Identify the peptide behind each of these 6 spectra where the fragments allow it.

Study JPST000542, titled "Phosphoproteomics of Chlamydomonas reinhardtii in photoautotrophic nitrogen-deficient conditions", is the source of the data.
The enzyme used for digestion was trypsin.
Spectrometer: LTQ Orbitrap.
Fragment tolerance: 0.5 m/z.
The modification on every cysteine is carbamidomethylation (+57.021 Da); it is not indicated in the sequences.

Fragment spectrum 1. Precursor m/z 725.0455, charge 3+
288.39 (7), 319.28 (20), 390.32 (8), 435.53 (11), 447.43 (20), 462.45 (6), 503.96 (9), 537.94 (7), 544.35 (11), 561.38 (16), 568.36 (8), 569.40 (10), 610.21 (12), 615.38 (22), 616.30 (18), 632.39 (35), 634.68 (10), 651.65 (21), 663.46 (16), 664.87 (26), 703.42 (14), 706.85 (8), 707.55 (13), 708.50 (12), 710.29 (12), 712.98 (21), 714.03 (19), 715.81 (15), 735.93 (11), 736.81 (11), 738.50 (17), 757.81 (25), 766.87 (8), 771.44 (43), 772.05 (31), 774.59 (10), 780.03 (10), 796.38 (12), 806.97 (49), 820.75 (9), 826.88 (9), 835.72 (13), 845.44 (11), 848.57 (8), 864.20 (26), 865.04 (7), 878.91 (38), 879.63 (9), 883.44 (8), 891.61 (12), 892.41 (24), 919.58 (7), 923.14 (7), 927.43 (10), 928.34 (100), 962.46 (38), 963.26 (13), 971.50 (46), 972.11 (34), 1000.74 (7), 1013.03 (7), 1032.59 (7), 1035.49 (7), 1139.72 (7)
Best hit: S[Phospho]IGLRPLLQGAAAAAAANGASGR
Reliability: fairly high
Other possibilities: -
Fragment ions:
288.39 7 unassigned
319.28 20 y3
390.32 8 y4
435.53 11 unassigned
447.43 20 y5
462.45 6 unassigned
503.96 9 unassigned
537.94 7 unassigned
544.35 11 y6-17
561.38 16 y6
568.36 8 unassigned
569.40 10 unassigned
610.21 12 unassigned
615.38 22 y7-17
616.30 18 unassigned
632.39 35 y7
634.68 10 unassigned
651.65 21 b14-98^2
663.46 16 unassigned
664.87 26 b13^2
703.42 14 y8
706.85 8 unassigned
707.55 13 unassigned
708.50 12 unassigned
710.29 12 unassigned
712.98 21 unassigned
714.03 19 unassigned
715.81 15 unassigned
735.93 11 unassigned
736.81 11 unassigned
738.50 17 unassigned
757.81 25 unassigned
766.87 8 unassigned
771.44 43 b16^2
772.05 31 unassigned
774.59 10 y9
780.03 10 unassigned
796.38 12 unassigned
806.97 49 b17^2
820.75 9 unassigned
826.88 9 unassigned
835.72 13 unassigned
845.44 11 y10
848.57 8 unassigned
864.20 26 b18^2
865.04 7 unassigned
878.91 38 b20-98^2
879.63 9 unassigned
883.44 8 unassigned
891.61 12 unassigned
892.41 24 b19^2
919.58 7 unassigned
923.14 7 unassigned
927.43 10 unassigned
928.34 100 b20^2
962.46 38 unassigned
963.26 13 unassigned
971.50 46 b21^2
972.11 34 unassigned
1000.74 7 unassigned
1013.03 7 unassigned
1032.59 7 unassigned
1035.49 7 unassigned
1139.72 7 unassigned

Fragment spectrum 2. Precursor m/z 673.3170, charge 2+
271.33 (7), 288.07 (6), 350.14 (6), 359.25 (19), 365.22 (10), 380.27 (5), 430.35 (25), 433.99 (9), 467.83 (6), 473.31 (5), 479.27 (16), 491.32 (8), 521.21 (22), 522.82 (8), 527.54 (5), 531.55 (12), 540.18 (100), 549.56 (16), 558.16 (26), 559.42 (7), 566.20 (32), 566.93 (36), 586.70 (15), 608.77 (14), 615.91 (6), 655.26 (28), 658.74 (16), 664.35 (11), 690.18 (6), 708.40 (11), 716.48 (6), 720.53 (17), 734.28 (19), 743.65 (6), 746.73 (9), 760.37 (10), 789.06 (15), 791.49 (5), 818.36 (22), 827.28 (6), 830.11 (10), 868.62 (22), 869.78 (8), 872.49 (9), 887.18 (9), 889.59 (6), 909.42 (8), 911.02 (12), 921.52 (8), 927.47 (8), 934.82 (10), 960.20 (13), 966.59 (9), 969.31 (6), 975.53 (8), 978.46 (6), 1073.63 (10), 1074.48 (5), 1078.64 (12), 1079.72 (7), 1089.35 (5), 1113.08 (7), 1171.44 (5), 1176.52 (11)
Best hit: VS[Phospho]IGS[Phospho]ALQAAIR
Reliability: high
Other possibilities: -
Fragment ions:
271.33 7 y2-17
288.07 6 y2
350.14 6 unassigned
359.25 19 y3
365.22 10 unassigned
380.27 5 b3
430.35 25 y4
433.99 9 unassigned
467.83 6 unassigned
473.31 5 unassigned
479.27 16 unassigned
491.32 8 y10-98^2
521.21 22 unassigned
522.82 8 unassigned
527.54 5 unassigned
531.55 12 unassigned
540.18 100 y10^2 or y5-18
549.56 16 unassigned
558.16 26 y5
559.42 7 unassigned
566.20 32 unassigned
566.93 36 unassigned
586.70 15 unassigned
608.77 14 unassigned
615.91 6 unassigned
655.26 28 unassigned
658.74 16 unassigned
664.35 11 parent-18^2
690.18 6 b7-98
708.40 11 unassigned
716.48 6 unassigned
720.53 17 unassigned
734.28 19 unassigned
743.65 6 unassigned
746.73 9 unassigned
760.37 10 unassigned
789.06 15 unassigned
791.49 5 unassigned
818.36 22 b8-98
827.28 6 unassigned
830.11 10 unassigned
868.62 22 y9-98
869.78 8 y9-98 isotope
872.49 9 unassigned
887.18 9 unassigned
889.59 6 b9-98
909.42 8 y8
911.02 12 unassigned
921.52 8 unassigned
927.47 8 unassigned
934.82 10 unassigned
960.20 13 unassigned
966.59 9 y9
969.31 6 b9-18
975.53 8 unassigned
978.46 6 unassigned
1073.63 10 b11-98
1074.48 5 b11-98 isotope
1078.64 12 unassigned
1079.72 7 unassigned
1089.35 5 unassigned
1113.08 7 unassigned
1171.44 5 b11
1176.52 11 unassigned

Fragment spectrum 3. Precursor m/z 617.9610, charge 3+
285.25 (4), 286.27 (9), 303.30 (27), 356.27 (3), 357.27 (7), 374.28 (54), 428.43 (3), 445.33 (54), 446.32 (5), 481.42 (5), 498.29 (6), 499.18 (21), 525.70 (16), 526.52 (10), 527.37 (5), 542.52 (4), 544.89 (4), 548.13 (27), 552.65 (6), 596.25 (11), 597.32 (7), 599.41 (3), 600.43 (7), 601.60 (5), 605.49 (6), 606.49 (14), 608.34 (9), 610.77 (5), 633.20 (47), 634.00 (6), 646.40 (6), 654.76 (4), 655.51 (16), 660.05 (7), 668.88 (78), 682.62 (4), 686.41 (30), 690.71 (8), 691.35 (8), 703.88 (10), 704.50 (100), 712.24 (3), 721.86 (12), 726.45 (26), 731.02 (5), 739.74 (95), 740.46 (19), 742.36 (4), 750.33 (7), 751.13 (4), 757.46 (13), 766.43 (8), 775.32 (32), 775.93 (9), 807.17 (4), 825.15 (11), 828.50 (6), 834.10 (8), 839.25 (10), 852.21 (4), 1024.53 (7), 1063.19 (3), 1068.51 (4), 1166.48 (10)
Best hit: NAS[Phospho]GGSASLAQAAVAAAAQR
Reliability: medium
Other possibilities: NASGGS[Phospho]ASLAQAAVAAAAQR, very low; NASGGSAS[Phospho]LAQAAVAAAAQR, very low
These differ only in where the modification sits.
Fragment ions for the first candidate:
285.25 4 unassigned
286.27 9 y2-17
303.30 27 y2
356.27 3 y3-18
357.27 7 unassigned
374.28 54 y3
428.43 3 unassigned
445.33 54 y4
446.32 5 y4 isotope
481.42 5 unassigned
498.29 6 y5-18
499.18 21 b12-98^2
525.70 16 unassigned
526.52 10 unassigned
527.37 5 unassigned
542.52 4 unassigned
544.89 4 unassigned
548.13 27 b12^2
552.65 6 unassigned
596.25 11 unassigned
597.32 7 unassigned
599.41 3 unassigned
600.43 7 unassigned
601.60 5 unassigned
605.49 6 unassigned
606.49 14 unassigned
608.34 9 unassigned
610.77 5 unassigned
633.20 47 b14^2
634.00 6 unassigned
646.40 6 unassigned
654.76 4 unassigned
655.51 16 b16-98^2
660.05 7 unassigned
668.88 78 b15^2
682.62 4 unassigned
686.41 30 y7
690.71 8 unassigned
691.35 8 unassigned
703.88 10 unassigned
704.50 100 b16^2
712.24 3 b8
721.86 12 y16^2
726.45 26 b18-98^2
731.02 5 unassigned
739.74 95 b17^2
740.46 19 unassigned
742.36 4 unassigned
750.33 7 y17^2
751.13 4 unassigned
757.46 13 y8
766.43 8 b18-18^2
775.32 32 b18^2
775.93 9 unassigned
807.17 4 unassigned
825.15 11 y18-18^2 or b9
828.50 6 y9
834.10 8 y18^2
839.25 10 b19^2
852.21 4 unassigned
1024.53 7 b11
1063.19 3 unassigned
1068.51 4 b13-98
1166.48 10 b13

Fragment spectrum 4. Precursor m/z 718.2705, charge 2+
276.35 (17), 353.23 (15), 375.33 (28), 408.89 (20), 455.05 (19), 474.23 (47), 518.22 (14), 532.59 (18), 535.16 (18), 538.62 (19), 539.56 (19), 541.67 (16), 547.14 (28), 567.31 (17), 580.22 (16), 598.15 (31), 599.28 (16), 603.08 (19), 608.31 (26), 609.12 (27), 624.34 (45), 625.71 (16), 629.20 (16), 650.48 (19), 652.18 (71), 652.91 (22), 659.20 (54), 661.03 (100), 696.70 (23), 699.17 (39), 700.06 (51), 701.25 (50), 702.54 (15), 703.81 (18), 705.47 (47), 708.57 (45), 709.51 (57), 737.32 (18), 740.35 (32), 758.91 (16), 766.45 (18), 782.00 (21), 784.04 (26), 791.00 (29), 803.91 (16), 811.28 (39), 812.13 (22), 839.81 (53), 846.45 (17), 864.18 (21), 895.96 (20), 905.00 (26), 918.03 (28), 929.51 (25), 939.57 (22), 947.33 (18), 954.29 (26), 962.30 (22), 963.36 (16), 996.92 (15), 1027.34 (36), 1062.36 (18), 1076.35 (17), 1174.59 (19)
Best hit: NFM[Oxidation]T[Phospho]EY[Phospho]VVTR
Reliability: fairly high
Other possibilities: -
Fragment ions:
276.35 17 y2
353.23 15 unassigned
375.33 28 y3
408.89 20 unassigned
455.05 19 unassigned
474.23 47 y4
518.22 14 unassigned
532.59 18 unassigned
535.16 18 unassigned
538.62 19 unassigned
539.56 19 unassigned
541.67 16 unassigned
547.14 28 unassigned
567.31 17 unassigned
580.22 16 unassigned
598.15 31 unassigned
599.28 16 unassigned
603.08 19 unassigned
608.31 26 unassigned
609.12 27 unassigned
624.34 45 unassigned
625.71 16 unassigned
629.20 16 unassigned
650.48 19 unassigned
652.18 71 unassigned
652.91 22 unassigned
659.20 54 unassigned
661.03 100 y9^2
696.70 23 unassigned
699.17 39 unassigned
700.06 51 unassigned
701.25 50 unassigned
702.54 15 unassigned
703.81 18 unassigned
705.47 47 unassigned
708.57 45 unassigned
709.51 57 parent-18^2
737.32 18 unassigned
740.35 32 unassigned
758.91 16 unassigned
766.45 18 unassigned
782.00 21 unassigned
784.04 26 unassigned
791.00 29 unassigned
803.91 16 unassigned
811.28 39 unassigned
812.13 22 unassigned
839.81 53 unassigned
846.45 17 y6
864.18 21 b6-98
895.96 20 unassigned
905.00 26 unassigned
918.03 28 unassigned
929.51 25 y7-98
939.57 22 unassigned
947.33 18 unassigned
954.29 26 unassigned
962.30 22 b6
963.36 16 unassigned
996.92 15 unassigned
1027.34 36 y7
1062.36 18 b8-98
1076.35 17 y8-98
1174.59 19 unassigned

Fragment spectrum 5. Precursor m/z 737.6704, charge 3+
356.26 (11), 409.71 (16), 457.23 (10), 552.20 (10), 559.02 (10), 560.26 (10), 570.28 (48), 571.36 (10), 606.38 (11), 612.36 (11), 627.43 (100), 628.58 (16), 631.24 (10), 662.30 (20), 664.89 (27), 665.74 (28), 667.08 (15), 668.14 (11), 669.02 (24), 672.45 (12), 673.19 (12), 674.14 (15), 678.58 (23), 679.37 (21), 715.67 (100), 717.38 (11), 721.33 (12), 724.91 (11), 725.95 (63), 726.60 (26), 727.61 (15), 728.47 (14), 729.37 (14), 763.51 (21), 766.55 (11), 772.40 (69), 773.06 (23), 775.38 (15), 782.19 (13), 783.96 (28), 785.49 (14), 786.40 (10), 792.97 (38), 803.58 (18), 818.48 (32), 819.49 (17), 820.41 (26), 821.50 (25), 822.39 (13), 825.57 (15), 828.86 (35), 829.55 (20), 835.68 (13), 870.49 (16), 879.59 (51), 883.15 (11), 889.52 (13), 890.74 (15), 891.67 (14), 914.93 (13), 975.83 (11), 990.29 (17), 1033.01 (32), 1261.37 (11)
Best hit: SGS[Phospho]AATLNTPDECSLGPVGAVK
Reliability: low
Other possibilities: S[Phospho]GSAATLNTPDECSLGPVGAVK, very low
These differ only in where the modification sits.
Fragment ions for the first candidate:
356.26 11 y4-18 or b5-98
409.71 16 unassigned
457.23 10 b6-98
552.20 10 unassigned
559.02 10 y11^2
560.26 10 unassigned
570.28 48 y6
571.36 10 y6 isotope
606.38 11 unassigned
612.36 11 unassigned
627.43 100 y7
628.58 16 y7 isotope
631.24 10 unassigned
662.30 20 unassigned
664.89 27 y13^2
665.74 28 unassigned
667.08 15 unassigned
668.14 11 unassigned
669.02 24 unassigned
672.45 12 unassigned
673.19 12 unassigned
674.14 15 unassigned
678.58 23 unassigned
679.37 21 unassigned
715.67 100 y14^2
717.38 11 unassigned
721.33 12 unassigned
724.91 11 unassigned
725.95 63 unassigned
726.60 26 unassigned
727.61 15 unassigned
728.47 14 unassigned
729.37 14 unassigned
763.51 21 unassigned
766.55 11 unassigned
772.40 69 y15^2 or b16-98^2
773.06 23 unassigned
775.38 15 unassigned
782.19 13 b8
783.96 28 b15-18^2
785.49 14 unassigned
786.40 10 unassigned
792.97 38 b15^2
803.58 18 unassigned
818.48 32 unassigned
819.49 17 unassigned
820.41 26 unassigned
821.50 25 unassigned
822.39 13 unassigned
825.57 15 unassigned
828.86 35 y16^2
829.55 20 unassigned
835.68 13 unassigned
870.49 16 unassigned
879.59 51 y17^2
883.15 11 unassigned
889.52 13 unassigned
890.74 15 unassigned
891.67 14 unassigned
914.93 13 y18^2
975.83 11 unassigned
990.29 17 unassigned
1033.01 32 b21^2
1261.37 11 unassigned

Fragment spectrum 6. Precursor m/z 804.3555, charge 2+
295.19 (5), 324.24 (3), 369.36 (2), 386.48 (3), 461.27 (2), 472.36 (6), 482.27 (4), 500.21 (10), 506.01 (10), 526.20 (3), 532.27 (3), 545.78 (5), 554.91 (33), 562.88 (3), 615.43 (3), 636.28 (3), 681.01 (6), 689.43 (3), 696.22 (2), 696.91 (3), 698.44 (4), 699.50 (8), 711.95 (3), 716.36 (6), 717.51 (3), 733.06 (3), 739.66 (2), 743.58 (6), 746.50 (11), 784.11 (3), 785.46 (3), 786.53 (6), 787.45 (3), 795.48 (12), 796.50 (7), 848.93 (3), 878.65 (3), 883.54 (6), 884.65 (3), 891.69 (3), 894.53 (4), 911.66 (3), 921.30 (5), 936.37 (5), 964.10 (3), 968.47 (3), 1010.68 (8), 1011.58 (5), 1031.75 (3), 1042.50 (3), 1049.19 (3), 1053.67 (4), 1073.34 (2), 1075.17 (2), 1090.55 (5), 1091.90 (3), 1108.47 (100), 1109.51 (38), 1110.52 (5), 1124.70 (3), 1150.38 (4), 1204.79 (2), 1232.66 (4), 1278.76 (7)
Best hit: EEAGLPGAS[Phospho]PSATNAR
Reliability: medium
Other possibilities: EEAGLPGASPS[Phospho]ATNAR, very low
These differ only in where the modification sits.
Fragment ions for the first candidate:
295.19 5 unassigned
324.24 3 unassigned
369.36 2 unassigned
386.48 3 unassigned
461.27 2 y4
472.36 6 a5
482.27 4 b5-18
500.21 10 b5
506.01 10 y11-98^2
526.20 3 unassigned
532.27 3 y5
545.78 5 unassigned
554.91 33 y11^2
562.88 3 unassigned
615.43 3 unassigned
636.28 3 b7-18
681.01 6 unassigned
689.43 3 unassigned
696.22 2 unassigned
696.91 3 unassigned
698.44 4 y7-18
699.50 8 y7-17
711.95 3 unassigned
716.36 6 y7
717.51 3 y7 isotope
733.06 3 unassigned
739.66 2 unassigned
743.58 6 unassigned
746.50 11 unassigned
784.11 3 unassigned
785.46 3 y8-98
786.53 6 unassigned
787.45 3 unassigned
795.48 12 parent-18^2
796.50 7 unassigned
848.93 3 unassigned
878.65 3 unassigned
883.54 6 y8
884.65 3 y8 isotope
891.69 3 unassigned
894.53 4 unassigned
911.66 3 unassigned
921.30 5 unassigned
936.37 5 y9-18
964.10 3 unassigned
968.47 3 unassigned
1010.68 8 y11-98
1011.58 5 unassigned
1031.75 3 unassigned
1042.50 3 unassigned
1049.19 3 unassigned
1053.67 4 unassigned
1073.34 2 unassigned
1075.17 2 unassigned
1090.55 5 y11-18
1091.90 3 unassigned
1108.47 100 y11
1109.51 38 y11 isotope
1110.52 5 unassigned
1124.70 3 unassigned
1150.38 4 unassigned
1204.79 2 unassigned
1232.66 4 unassigned
1278.76 7 y13